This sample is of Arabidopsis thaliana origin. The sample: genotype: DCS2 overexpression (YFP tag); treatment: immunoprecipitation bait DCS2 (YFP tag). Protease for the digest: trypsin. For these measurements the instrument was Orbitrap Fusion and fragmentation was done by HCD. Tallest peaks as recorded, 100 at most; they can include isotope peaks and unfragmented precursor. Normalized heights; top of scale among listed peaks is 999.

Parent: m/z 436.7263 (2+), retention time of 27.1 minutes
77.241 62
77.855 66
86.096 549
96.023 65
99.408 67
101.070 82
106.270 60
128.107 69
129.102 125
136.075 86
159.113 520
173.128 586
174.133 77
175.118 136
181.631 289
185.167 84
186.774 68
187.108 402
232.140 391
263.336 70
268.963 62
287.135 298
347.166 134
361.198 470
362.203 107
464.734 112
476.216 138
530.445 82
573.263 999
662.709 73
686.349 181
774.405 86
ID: SVIPEDGR - 99%
Mods: none; Chemical formula: C36H61N11O14; Precursor error: -2.2 ppm; Neutral mass: 871.438 Da; Peptide ends: one end was not made by the enzyme
Explained peaks:
L/I immonium 86.096
a2 159.113
y1 175.118
b2 187.108
y2 232.140
y5^2 287.135
y3 347.166
y4 476.216
y5 573.263
y6 686.349